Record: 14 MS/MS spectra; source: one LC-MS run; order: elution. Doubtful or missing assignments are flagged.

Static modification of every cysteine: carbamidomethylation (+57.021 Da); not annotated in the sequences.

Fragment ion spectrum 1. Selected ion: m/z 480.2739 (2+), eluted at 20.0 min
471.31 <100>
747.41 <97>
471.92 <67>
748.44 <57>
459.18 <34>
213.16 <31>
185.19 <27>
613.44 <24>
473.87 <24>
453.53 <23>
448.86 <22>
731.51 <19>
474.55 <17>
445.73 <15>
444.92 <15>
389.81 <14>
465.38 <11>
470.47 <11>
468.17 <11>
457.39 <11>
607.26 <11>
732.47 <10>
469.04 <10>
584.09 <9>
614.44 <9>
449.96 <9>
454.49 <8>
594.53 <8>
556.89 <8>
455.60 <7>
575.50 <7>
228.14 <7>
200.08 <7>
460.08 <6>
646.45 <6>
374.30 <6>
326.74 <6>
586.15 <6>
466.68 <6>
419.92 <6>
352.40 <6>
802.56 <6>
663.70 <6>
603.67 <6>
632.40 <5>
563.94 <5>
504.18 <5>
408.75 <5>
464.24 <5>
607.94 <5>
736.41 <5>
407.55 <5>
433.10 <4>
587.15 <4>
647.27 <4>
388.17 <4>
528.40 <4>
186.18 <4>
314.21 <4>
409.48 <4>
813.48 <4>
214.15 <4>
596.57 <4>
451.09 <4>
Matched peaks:
m/z 646.45: y(6)
m/z 747.41: y(7)
m/z 213.16: b(2)
m/z 314.21: b(3)
m/z 813.48: b(8)
m/z 228.14: y(2)-18
m/z 185.19: a(2)
m/z 471.31: p-18^2
m/z 748.44: y(7) isotope
Matches:
* LVTAEEAVK | very likely
Chemical formula: C42H74N10O15
Mass error: -0.3 ppm
Measured neutral mass: 958.533 Da
Residues whose order the peaks leave open: L1-V2, A4-V8

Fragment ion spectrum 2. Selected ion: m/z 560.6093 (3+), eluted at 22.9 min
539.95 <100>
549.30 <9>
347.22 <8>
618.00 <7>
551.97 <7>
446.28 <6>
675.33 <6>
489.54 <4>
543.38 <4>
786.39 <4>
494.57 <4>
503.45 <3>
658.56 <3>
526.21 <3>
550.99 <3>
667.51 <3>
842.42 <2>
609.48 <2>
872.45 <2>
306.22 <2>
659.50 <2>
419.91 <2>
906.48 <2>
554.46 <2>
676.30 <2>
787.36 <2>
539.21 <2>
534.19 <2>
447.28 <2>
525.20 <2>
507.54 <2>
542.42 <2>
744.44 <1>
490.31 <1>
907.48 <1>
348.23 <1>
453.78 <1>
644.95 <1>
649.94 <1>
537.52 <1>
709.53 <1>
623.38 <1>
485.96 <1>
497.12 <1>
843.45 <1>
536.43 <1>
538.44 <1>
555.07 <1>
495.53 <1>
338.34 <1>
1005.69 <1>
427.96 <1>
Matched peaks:
m/z 347.22: y(3)
m/z 446.28: y(4)
m/z 675.33: y(6)
m/z 419.91: y(7)^2
m/z 842.42: b(8)
m/z 503.45: b(9)^2
m/z 618.00: b(11)^2
m/z 667.51: b(12)^2
m/z 543.38: y(5)-18
m/z 447.28: y(4) isotope
m/z 676.30: y(6) isotope
m/z 843.45: b(8) isotope
Matches:
* YVHLGTGNYNDVTAR | very likely
Chemical formula: C73H110N22O24
Mass error: -0.2 ppm
Measured neutral mass: 1678.806 Da
Residues whose order the peaks leave open: Y1-N8, N10-D11, T13-R15

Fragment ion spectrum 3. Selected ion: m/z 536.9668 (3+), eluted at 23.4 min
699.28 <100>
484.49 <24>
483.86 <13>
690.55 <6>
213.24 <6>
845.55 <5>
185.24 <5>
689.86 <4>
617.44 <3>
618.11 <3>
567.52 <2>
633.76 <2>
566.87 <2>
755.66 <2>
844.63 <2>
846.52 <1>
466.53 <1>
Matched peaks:
m/z 566.87: y(11)^2
m/z 617.44: y(12)^2
m/z 699.28: y(13)^2
m/z 213.24: b(2)
m/z 484.49: b(9)^2
m/z 689.86: y(13)-18^2
m/z 185.24: a(2)
Matches:
* VIYTPIHGSGNVPVR | very likely
Chemical formula: C73H117N21O20
Mass error: +0.1 ppm
Measured neutral mass: 1607.879 Da
Residues whose order the peaks leave open: V1-I2, P5-S9, G10-R15

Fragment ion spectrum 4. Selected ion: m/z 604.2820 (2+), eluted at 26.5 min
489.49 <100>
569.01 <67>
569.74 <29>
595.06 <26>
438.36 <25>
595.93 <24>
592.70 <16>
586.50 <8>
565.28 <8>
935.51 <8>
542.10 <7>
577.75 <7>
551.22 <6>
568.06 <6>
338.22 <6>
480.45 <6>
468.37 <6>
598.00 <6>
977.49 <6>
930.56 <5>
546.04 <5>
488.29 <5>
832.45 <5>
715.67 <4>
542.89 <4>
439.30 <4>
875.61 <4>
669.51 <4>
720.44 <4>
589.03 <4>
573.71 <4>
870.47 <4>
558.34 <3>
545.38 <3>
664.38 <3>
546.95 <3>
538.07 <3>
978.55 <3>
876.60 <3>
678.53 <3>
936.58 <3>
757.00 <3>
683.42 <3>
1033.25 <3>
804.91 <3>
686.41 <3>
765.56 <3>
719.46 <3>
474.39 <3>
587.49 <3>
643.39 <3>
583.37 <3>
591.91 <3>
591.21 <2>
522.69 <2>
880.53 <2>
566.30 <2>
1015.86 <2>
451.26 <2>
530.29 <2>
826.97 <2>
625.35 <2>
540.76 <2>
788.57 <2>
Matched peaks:
m/z 338.22: y(2)
m/z 451.26: y(3)
m/z 565.28: y(4)
m/z 678.53: y(5)
m/z 765.56: y(6)
m/z 880.53: y(7)
m/z 977.49: y(8)
m/z 489.49: y(8)^2
m/z 530.29: b(5)
m/z 643.39: b(6)
m/z 870.47: b(8)
m/z 595.06: p-18^2
m/z 566.30: y(4) isotope
m/z 978.55: y(8) isotope
Matches:
* DDPDSLNLYR | near certain
Chemical formula: C51H78N14O20
Mass error: -1.8 ppm
Measured neutral mass: 1206.549 Da
Residues whose order the peaks leave open: Y9-R10

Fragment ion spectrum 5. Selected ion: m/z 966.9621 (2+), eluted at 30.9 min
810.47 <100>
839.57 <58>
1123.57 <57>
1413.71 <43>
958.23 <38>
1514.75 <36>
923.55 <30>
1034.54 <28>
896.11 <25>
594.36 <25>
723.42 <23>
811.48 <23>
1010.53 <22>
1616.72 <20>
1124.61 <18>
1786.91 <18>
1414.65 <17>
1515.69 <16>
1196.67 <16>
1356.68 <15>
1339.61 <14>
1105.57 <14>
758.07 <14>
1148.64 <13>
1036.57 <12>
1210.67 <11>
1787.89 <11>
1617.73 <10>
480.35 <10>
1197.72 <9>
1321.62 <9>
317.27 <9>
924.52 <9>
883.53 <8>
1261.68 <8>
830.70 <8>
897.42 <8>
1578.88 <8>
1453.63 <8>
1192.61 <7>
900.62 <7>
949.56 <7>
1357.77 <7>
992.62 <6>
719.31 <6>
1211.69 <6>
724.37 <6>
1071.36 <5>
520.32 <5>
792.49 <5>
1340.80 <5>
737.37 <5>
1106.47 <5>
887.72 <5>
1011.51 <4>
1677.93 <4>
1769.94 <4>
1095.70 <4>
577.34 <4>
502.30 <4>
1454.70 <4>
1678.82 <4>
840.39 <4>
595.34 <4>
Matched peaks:
m/z 317.27: y(3)
m/z 480.35: y(4)
m/z 594.36: y(5)
m/z 723.42: y(6)
m/z 810.47: y(7)
m/z 923.55: y(8)
m/z 1036.57: y(9)
m/z 1196.67: y(10)
m/z 1356.68: y(11)
m/z 1413.71: y(12)
m/z 1514.75: y(13)
m/z 758.07: y(13)^2
m/z 1677.93: y(14)
m/z 839.57: y(14)^2
m/z 896.11: y(15)^2
m/z 520.32: b(5)
m/z 737.37: b(7)
m/z 897.42: b(8)
m/z 1010.53: b(9)
m/z 1123.57: b(10)
m/z 1210.67: b(11)
m/z 1339.61: b(12)
m/z 1453.63: b(13)
m/z 1616.72: b(14)
m/z 1786.91: b(16)
m/z 792.49: y(7)-18
m/z 502.30: b(5)-18
m/z 719.31: b(7)-18
m/z 992.62: b(9)-18
m/z 1105.57: b(10)-18
m/z 1192.61: b(11)-18
m/z 1321.62: b(12)-18
m/z 1769.94: b(16)-17
m/z 958.23: p-18^2
m/z 595.34: y(5) isotope
m/z 724.37: y(6) isotope
m/z 811.48: y(7) isotope
m/z 924.52: y(8) isotope
m/z 1011.51: b(9) isotope
m/z 1106.47: b(10)-18 isotope
m/z 1124.61: b(10) isotope
m/z 1197.72: y(10) isotope
m/z 1211.69: b(11) isotope
m/z 1340.80: b(12) isotope
m/z 1357.77: y(11) isotope
m/z 1414.65: y(12) isotope
m/z 1454.70: b(13) isotope
m/z 1515.69: y(13) isotope
m/z 1617.73: b(14) isotope
m/z 1678.82: y(14) isotope
m/z 1787.89: b(16) isotope
Matches:
* AAIYTGCCLLSENYGIK | near certain
Chemical formula: C84H133N21O27S2
Mass error: -1.3 ppm
Measured neutral mass: 1931.910 Da
Residues whose order the peaks leave open: G15-I16

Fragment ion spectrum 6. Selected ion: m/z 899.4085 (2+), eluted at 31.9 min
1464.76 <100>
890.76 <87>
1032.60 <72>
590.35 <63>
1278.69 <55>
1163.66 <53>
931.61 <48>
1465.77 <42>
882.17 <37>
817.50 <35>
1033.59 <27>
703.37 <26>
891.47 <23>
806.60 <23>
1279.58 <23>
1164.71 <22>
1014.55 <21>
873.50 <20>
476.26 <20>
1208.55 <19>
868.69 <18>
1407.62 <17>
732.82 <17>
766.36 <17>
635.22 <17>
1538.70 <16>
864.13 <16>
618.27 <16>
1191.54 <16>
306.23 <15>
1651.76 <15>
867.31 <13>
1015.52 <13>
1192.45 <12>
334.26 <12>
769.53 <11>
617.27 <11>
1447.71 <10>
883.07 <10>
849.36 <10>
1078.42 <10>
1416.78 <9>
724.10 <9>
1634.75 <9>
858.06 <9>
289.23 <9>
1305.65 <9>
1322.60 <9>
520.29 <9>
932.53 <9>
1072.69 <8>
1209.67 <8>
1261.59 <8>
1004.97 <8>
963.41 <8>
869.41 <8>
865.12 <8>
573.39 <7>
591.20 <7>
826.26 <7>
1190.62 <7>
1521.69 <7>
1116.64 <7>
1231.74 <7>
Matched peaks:
m/z 476.26: y(4)
m/z 590.35: y(5)
m/z 703.37: y(6)
m/z 817.50: y(7)
m/z 931.61: y(8)
m/z 1032.60: y(9)
m/z 1163.66: y(10)
m/z 1278.69: y(11)
m/z 1407.62: y(12)
m/z 1464.76: y(13)
m/z 732.82: y(13)^2
m/z 806.60: y(14)^2
m/z 334.26: b(2)
m/z 520.29: b(4)
m/z 635.22: b(5)
m/z 766.36: b(6)
m/z 867.31: b(7)
m/z 1208.55: b(10)
m/z 1322.60: b(11)
m/z 1538.70: b(13)
m/z 1651.76: b(14)
m/z 1014.55: y(9)-18
m/z 1261.59: y(11)-17
m/z 1447.71: y(13)-17
m/z 617.27: b(5)-18
m/z 618.27: b(5)-17
m/z 849.36: b(7)-18
m/z 963.41: b(8)-18
m/z 1078.42: b(9)-17
m/z 1190.62: b(10)-18
m/z 1191.54: b(10)-17
m/z 1305.65: b(11)-17
m/z 1521.69: b(13)-17
m/z 1634.75: b(14)-17
m/z 306.23: a(2)
m/z 890.76: p-18^2
m/z 591.20: y(5) isotope
m/z 932.53: y(8) isotope
m/z 1033.59: y(9) isotope
m/z 1164.71: y(10) isotope
m/z 1192.45: b(10)-17 isotope
m/z 1209.67: b(10) isotope
m/z 1279.58: y(11) isotope
m/z 1465.77: y(13) isotope
Matches:
* WFGEDMTNNINSEIK | near certain
Chemical formula: C78H116N20O27S
Mass error: -0.8 ppm
Measured neutral mass: 1796.802 Da
Residues whose order the peaks leave open: S12-E13

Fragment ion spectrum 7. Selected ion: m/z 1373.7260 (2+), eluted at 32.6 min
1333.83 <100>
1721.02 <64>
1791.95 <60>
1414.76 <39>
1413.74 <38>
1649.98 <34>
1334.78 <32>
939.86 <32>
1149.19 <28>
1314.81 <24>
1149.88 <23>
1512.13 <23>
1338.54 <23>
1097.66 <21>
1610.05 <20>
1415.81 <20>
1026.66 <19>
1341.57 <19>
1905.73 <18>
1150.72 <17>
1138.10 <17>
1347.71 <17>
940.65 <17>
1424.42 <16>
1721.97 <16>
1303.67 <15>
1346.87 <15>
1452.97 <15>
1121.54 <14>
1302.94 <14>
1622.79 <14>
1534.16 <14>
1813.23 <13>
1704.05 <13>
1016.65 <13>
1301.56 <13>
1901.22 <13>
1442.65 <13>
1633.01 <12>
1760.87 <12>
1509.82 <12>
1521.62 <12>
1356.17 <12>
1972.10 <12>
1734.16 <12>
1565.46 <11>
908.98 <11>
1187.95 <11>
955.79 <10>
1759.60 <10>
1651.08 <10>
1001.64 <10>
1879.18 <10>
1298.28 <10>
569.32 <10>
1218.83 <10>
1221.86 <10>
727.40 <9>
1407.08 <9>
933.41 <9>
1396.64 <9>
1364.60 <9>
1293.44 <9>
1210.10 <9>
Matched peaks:
m/z 1333.83: y(12)
m/z 1649.98: y(15)
m/z 1721.02: y(16)
m/z 1791.95: y(17)
m/z 955.79: b(9)
m/z 1026.66: b(10)
m/z 1097.66: b(11)
m/z 1314.81: b(13)
m/z 1413.74: b(14)
m/z 1610.05: b(16)
m/z 1901.22: b(18)
m/z 1972.10: b(19)
m/z 1218.83: y(11)-18
m/z 1334.78: y(12) isotope
m/z 1651.08: y(15) isotope
m/z 1721.97: y(16) isotope
Matches:
* KQSLAISNIAAGCVPVYQASVEAIEK | very likely
Chemical formula: C120H200N32O39S
Mass error: +0.1 ppm
Measured neutral mass: 2745.437 Da
Residues whose order the peaks leave open: K1-I9, G12-C13, P15-V16, Y17-Q18, S20-K26

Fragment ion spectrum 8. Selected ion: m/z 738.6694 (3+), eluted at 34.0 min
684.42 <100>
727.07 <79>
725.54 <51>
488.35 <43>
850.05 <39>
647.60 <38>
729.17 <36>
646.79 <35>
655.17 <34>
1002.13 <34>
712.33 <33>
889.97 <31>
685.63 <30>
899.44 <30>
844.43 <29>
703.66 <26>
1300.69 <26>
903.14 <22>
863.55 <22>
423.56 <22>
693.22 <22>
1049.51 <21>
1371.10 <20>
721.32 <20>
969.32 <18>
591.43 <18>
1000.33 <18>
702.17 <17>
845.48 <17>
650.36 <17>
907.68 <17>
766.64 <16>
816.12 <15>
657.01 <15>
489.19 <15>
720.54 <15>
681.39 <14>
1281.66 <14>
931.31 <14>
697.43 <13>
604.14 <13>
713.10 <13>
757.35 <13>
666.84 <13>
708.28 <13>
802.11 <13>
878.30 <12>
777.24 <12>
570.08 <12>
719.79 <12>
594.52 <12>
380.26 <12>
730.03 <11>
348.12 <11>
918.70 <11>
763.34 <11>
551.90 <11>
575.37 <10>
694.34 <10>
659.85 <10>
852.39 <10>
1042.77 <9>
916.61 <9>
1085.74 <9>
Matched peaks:
m/z 488.35: y(4)
m/z 684.42: y(6)
m/z 844.43: y(7)
m/z 802.11: y(14)^2
m/z 852.39: y(15)^2
m/z 348.12: b(3)
m/z 725.54: b(6)
m/z 1000.33: b(8)
m/z 650.36: b(11)^2
m/z 969.32: b(17)^2
m/z 489.19: y(4) isotope
m/z 845.48: y(7) isotope
Matches:
* MSEYTLDCLGEACPVPLMK | very likely
Chemical formula: C94H152N22O31S4
Mass error: -0.6 ppm
Measured neutral mass: 2212.986 Da
Residues whose order the peaks leave open: M1-E3, D7-C8, L9-E11, P14-V15, P16-L17, M18-K19

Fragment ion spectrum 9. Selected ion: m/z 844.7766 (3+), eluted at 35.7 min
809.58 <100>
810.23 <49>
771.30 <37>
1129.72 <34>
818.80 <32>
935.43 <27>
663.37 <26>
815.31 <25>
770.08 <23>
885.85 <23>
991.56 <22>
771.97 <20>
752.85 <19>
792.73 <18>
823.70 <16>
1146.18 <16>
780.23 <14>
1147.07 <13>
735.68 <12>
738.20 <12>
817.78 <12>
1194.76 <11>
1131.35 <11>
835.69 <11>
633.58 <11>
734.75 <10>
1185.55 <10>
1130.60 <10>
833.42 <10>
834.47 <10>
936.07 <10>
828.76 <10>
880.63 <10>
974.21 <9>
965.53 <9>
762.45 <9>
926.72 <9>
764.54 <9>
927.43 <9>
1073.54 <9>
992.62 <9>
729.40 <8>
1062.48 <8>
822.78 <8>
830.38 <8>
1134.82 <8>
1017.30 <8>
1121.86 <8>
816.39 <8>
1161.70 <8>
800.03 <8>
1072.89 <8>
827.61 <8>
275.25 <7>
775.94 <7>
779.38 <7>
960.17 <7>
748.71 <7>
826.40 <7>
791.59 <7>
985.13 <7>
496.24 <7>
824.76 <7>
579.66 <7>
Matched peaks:
m/z 275.25: y(3)
m/z 663.37: y(7)
m/z 762.45: y(8)
m/z 833.42: y(9)
m/z 991.56: y(11)
m/z 496.24: y(11)^2
m/z 1161.70: y(13)
m/z 1146.18: y(25)^2
m/z 1073.54: b(11)
m/z 771.30: b(16)^2
m/z 885.85: b(19)^2
m/z 935.43: b(20)^2
m/z 1072.89: b(23)^2
m/z 1129.72: b(24)^2
m/z 926.72: b(20)-18^2
m/z 815.31: b(17)^2 or y(9)-18
m/z 992.62: y(11) isotope
Matches:
* KIPGVDMSTGSLGQGISAAVGM(ox)ALGAK | very likely
Chemical formula: C107H186N30O36S2
Mass error: -0.3 ppm
Measured neutral mass: 2531.308 Da
Residues whose order the peaks leave open: K1-I2, P3-S11, L12-Q14, G15-I16, S17-A18, G21-A23, G25-K27

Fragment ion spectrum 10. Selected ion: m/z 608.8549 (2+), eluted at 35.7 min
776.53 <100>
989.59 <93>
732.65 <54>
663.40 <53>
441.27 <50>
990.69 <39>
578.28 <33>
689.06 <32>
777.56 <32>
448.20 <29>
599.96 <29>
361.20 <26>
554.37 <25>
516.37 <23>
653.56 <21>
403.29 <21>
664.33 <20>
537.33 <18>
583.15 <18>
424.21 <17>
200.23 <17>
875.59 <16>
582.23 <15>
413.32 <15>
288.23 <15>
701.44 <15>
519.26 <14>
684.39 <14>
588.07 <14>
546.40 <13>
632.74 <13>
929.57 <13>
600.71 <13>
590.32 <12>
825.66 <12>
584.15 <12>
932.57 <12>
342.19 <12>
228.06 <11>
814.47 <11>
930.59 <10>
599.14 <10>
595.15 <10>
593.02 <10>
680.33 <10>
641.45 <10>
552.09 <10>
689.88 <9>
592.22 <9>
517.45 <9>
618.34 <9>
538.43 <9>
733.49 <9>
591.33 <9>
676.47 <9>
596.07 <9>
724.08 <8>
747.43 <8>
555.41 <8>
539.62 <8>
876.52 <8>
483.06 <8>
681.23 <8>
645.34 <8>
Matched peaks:
m/z 288.23: y(2)
m/z 403.29: y(3)
m/z 516.37: y(4)
m/z 663.40: y(5)
m/z 776.53: y(6)
m/z 875.59: y(7)
m/z 932.57: y(8)
m/z 989.59: y(9)
m/z 552.09: y(10)^2
m/z 228.06: b(2)
m/z 342.19: b(4)
m/z 441.27: b(5)
m/z 554.37: b(6)
m/z 701.44: b(7)
m/z 814.47: b(8)
m/z 929.57: b(9)
m/z 645.34: y(5)-18
m/z 424.21: b(5)-17
m/z 537.33: b(6)-17
m/z 684.39: b(7)-17
m/z 200.23: a(2)
m/z 413.32: a(5)
m/z 599.96: p-18^2
m/z 517.45: y(4) isotope
m/z 555.41: b(6) isotope
m/z 664.33: y(5) isotope
m/z 777.56: y(6) isotope
m/z 876.52: y(7) isotope
m/z 990.69: y(9) isotope
Matches:
* NLGGVLFIDLR | near certain
Chemical formula: C56H93N15O15
Mass error: -1.9 ppm
Measured neutral mass: 1215.695 Da
Residues whose order the peaks leave open: L10-R11

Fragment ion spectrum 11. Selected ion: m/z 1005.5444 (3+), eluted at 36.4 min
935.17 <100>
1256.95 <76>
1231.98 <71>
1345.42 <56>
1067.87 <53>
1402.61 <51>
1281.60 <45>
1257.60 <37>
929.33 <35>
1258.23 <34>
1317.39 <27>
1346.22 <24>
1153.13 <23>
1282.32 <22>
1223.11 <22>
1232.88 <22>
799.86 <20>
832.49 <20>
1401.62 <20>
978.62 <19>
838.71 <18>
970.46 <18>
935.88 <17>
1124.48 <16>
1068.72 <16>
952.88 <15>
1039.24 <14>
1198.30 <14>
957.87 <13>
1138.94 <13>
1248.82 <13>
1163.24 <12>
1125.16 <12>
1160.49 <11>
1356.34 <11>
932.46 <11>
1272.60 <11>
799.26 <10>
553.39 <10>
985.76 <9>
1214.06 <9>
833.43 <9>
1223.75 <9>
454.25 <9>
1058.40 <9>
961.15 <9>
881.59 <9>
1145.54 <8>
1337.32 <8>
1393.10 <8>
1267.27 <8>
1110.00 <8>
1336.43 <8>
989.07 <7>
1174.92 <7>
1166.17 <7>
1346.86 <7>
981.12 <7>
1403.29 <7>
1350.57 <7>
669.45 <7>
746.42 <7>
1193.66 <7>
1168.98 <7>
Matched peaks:
m/z 932.46: y(17)^2
m/z 1039.24: y(19)^2
m/z 1067.87: y(20)^2
m/z 1124.48: y(21)^2
m/z 1174.92: y(22)^2
m/z 1231.98: y(23)^2
m/z 1281.60: y(24)^2
m/z 1345.42: y(26)^2
m/z 1401.62: y(27)^2
m/z 935.17: y(27)^3
m/z 454.25: b(5)
m/z 553.39: b(6)
m/z 881.59: b(9)
m/z 1145.54: y(10)-17
m/z 1336.43: y(26)-18^2
m/z 1153.13: b(23)-18^2
Matches:
* VILGAVNTLGTLSIVADKSENINSMADLR | very likely
Chemical formula: C129H224N36O44S
Mass error: -0.1 ppm
Measured neutral mass: 3013.611 Da
Residues whose order the peaks leave open: V1-I2, G4-A5, T11-L12, S13-R29

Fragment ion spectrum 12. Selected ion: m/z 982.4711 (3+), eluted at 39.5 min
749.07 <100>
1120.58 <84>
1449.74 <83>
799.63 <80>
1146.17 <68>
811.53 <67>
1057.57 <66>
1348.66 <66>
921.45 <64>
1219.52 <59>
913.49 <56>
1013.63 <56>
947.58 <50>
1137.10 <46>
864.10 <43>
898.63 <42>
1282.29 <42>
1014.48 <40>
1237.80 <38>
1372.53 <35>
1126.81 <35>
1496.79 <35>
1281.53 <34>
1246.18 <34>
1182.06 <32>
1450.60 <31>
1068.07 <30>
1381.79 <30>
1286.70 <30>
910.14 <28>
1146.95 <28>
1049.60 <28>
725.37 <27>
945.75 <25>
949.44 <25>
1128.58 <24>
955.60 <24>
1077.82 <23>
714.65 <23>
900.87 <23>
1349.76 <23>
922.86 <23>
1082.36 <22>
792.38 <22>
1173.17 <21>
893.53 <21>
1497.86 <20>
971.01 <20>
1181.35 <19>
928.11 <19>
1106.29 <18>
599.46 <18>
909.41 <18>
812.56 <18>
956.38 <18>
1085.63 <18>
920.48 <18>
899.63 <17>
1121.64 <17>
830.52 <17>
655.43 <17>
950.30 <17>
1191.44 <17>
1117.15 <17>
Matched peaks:
m/z 599.46: y(5)
m/z 811.53: y(7)
m/z 898.63: y(8)
m/z 1013.63: y(9)
m/z 1126.81: y(10)
m/z 1286.70: y(11)
m/z 1496.79: y(13)
m/z 749.07: y(13)^2
m/z 799.63: y(14)^2
m/z 864.10: y(15)^2
m/z 913.49: y(16)^2
m/z 949.44: y(17)^2
m/z 1077.82: y(19)^2
m/z 792.38: b(6)
m/z 920.48: b(7)
m/z 1049.60: b(8)
m/z 1120.58: b(9)
m/z 1219.52: b(10)
m/z 1348.66: b(11)
m/z 1449.74: b(12)
m/z 725.37: b(12)^2
m/z 830.52: b(14)^2
m/z 1068.07: b(18)^2
m/z 812.56: y(7) isotope
m/z 899.63: y(8) isotope
m/z 1014.48: y(9) isotope
m/z 1121.64: b(9) isotope
m/z 1349.76: b(11) isotope
m/z 1450.60: b(12) isotope
m/z 1497.86: y(13) isotope
Matches:
* WMM(ox)DIVQEAVETPLCIDSPDPEILK | toss-up
* WM(ox)MDIVQEAVETPLCIDSPDPEILK | toss-up
Measured neutral mass: 2944.391 Da

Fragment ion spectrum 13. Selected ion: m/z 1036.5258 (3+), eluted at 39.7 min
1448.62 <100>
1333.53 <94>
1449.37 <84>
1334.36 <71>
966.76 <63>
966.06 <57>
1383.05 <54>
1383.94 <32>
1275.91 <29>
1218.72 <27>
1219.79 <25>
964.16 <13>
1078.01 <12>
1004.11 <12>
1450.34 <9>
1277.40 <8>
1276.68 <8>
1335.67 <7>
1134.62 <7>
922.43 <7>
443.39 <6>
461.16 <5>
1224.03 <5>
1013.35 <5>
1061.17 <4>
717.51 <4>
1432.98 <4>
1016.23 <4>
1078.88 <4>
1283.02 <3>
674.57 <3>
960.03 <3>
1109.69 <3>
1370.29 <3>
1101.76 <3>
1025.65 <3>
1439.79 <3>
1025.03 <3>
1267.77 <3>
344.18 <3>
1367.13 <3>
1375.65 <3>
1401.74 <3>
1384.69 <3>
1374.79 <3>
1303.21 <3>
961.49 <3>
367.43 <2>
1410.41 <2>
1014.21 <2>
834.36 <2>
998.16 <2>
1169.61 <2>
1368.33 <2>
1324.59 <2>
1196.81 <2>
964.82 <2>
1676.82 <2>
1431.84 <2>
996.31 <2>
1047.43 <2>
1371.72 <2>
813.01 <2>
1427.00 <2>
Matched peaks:
m/z 717.51: y(6)
m/z 1431.84: y(12)
m/z 1013.35: y(17)^2
m/z 1169.61: y(20)^2
m/z 1275.91: y(22)^2
m/z 1333.53: y(23)^2
m/z 1383.05: y(24)^2
m/z 1448.62: y(25)^2
m/z 966.06: y(25)^3
m/z 344.18: b(3)
m/z 443.39: b(4)
m/z 1676.82: b(15)
m/z 1004.11: y(17)-18^2
m/z 1078.01: y(18)^2 or b(19)-18^2
Matches:
* VIMVDDPALEVYTTEPYVHAFTEIINK | very likely
Chemical formula: C143H219N31O44S
Mass error: -0.6 ppm
Measured neutral mass: 3106.556 Da
Residues whose order the peaks leave open: V1-I2, D6-P7, A8-E10, V11-E15, P16-F21, T22-K27

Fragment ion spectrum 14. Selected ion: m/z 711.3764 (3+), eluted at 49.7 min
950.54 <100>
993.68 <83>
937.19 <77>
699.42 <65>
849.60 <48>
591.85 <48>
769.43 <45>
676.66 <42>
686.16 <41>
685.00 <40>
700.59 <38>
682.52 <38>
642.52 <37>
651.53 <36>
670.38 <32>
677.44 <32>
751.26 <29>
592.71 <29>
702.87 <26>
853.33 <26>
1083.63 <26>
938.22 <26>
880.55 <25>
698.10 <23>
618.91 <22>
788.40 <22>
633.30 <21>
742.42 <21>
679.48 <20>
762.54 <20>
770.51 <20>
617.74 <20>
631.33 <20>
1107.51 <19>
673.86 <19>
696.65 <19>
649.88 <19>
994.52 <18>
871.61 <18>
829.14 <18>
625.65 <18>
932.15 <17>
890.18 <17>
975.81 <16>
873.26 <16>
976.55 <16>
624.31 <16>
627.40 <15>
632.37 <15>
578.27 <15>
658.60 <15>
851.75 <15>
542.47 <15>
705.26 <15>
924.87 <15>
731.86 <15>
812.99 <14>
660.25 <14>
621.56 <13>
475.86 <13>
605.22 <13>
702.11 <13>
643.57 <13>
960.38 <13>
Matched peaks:
m/z 631.33: y(5)
m/z 762.54: y(6)
m/z 849.60: y(7)
m/z 950.54: y(8)
m/z 682.52: y(12)^2
m/z 731.86: y(13)^2
m/z 788.40: y(14)^2
m/z 670.38: b(6)
m/z 769.43: b(7)
m/z 1083.63: b(10)
m/z 542.47: b(10)^2
m/z 591.85: b(11)^2
m/z 642.52: b(12)^2
m/z 686.16: b(13)^2
m/z 937.19: b(17)^2
m/z 993.68: b(18)^2
m/z 880.55: b(8)-18 or b(16)^2
m/z 770.51: b(7) isotope
Matches:
* QSLVELVEQGVTSMEELLK | near certain
Chemical formula: C92H158N22O33S
Mass error: -0.4 ppm
Measured neutral mass: 2131.107 Da
Residues whose order the peaks leave open: Q1-E5, E8-G10, E15-L17

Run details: The sample under study is from Eubacterium limosum. The sample: strain: ATCC 8486; material: cells; medium: defined medium with 50 mM proline betaine; treatment: growth substrate proline betaine. Enzyme used for proteolysis: trypsin. Run on Orbitrap Fusion. Low-resolution MS/MS; allow 0.5 m/z on fragment masses.